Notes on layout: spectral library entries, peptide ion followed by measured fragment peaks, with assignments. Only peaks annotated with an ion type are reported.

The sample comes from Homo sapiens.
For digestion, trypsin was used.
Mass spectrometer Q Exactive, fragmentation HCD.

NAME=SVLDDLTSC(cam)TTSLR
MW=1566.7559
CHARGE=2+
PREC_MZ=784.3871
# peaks
productMz:159.113 | rel:47 | assignment:a2
productMz:169.097 | rel:100 | assignment:b2-18
productMz:175.119 | rel:17 | assignment:y1
productMz:187.108 | rel:34 | assignment:b2
productMz:201.124 | rel:5 | assignment:SL internal
productMz:229.119 | rel:6 | assignment:LD internal
productMz:288.203 | rel:3 | assignment:y2
productMz:300.193 | rel:3 | assignment:b3
productMz:330.166 | rel:2 | assignment:DLT internal
productMz:344.145 | rel:20 | assignment:LDD internal
productMz:358.210 | rel:2 | assignment:y3-17
productMz:375.237 | rel:7 | assignment:y3
productMz:476.284 | rel:3 | assignment:y4
productMz:577.335 | rel:3 | assignment:y5
productMz:737.362 | rel:3 | assignment:y6
productMz:824.394 | rel:17 | assignment:y7
productMz:925.442 | rel:28 | assignment:y8
productMz:1038.520 | rel:12 | assignment:y9
productMz:1153.544 | rel:7 | assignment:y10
productMz:1268.570 | rel:12 | assignment:y11
productMz:1381.661 | rel:9 | assignment:y12
Estimated probability: 0.99

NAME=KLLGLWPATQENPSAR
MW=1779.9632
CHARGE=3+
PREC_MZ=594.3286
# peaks
productMz:101.071 | rel:15 | assignment:imm(Q)
productMz:102.055 | rel:9 | assignment:imm(E)
productMz:159.091 | rel:100 | assignment:imm(W)
productMz:175.119 | rel:44 | assignment:y1
productMz:215.624 | rel:10 | assignment:y4^2
productMz:284.196 | rel:10 | assignment:LLG internal
productMz:430.242 | rel:99 | assignment:y4
productMz:525.376 | rel:40 | assignment:b5
productMz:526.760 | rel:14 | assignment:y10-18^2
productMz:527.253 | rel:11 | assignment:y5-17
productMz:544.284 | rel:65 | assignment:y5
productMz:673.327 | rel:76 | assignment:y6
productMz:711.452 | rel:70 | assignment:b6
productMz:801.380 | rel:40 | assignment:y7
productMz:879.544 | rel:14 | assignment:b8
productMz:902.423 | rel:50 | assignment:y8
productMz:1070.527 | rel:13 | assignment:y10
Estimated probability: 0.99

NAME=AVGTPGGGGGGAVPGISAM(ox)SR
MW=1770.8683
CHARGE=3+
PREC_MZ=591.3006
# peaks
productMz:143.118 | rel:44 | assignment:a2
productMz:171.113 | rel:13 | assignment:b2
productMz:175.118 | rel:42 | assignment:y1
productMz:269.124 | rel:8 | assignment:PGGG internal
productMz:329.183 | rel:10 | assignment:b4
productMz:383.170 | rel:8 | assignment:PGGGGG internal
productMz:385.711 | rel:15 | assignment:y8-64^2
productMz:417.711 | rel:100 | assignment:y8^2
productMz:480.220 | rel:8 | assignment:y4
productMz:503.258 | rel:34 | assignment:y5-64
productMz:567.256 | rel:68 | assignment:y5
productMz:616.343 | rel:13 | assignment:y6-64
productMz:673.363 | rel:34 | assignment:y7-64
productMz:680.337 | rel:14 | assignment:y6
productMz:737.357 | rel:49 | assignment:y7
productMz:768.360 | rel:9 | assignment:b11
productMz:770.418 | rel:82 | assignment:y8-64
productMz:821.386 | rel:29 | assignment:b12-18
productMz:834.415 | rel:78 | assignment:y8
productMz:839.399 | rel:14 | assignment:b12
Estimated probability: 0.99